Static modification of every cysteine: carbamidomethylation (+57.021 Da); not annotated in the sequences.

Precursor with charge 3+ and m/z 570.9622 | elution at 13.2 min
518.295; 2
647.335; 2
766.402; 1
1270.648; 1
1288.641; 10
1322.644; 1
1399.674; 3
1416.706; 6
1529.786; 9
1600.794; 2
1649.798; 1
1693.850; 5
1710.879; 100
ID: unidentified

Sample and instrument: Source species: Mus musculus. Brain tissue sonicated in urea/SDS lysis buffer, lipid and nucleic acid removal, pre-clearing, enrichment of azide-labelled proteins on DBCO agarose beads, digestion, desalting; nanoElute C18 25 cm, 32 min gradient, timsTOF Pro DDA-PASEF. Sample conditions: extract: BONCAT-labelled protein enrichment (DBCO beads). Digestion enzyme: trypsin. MS used: timsTOF Pro.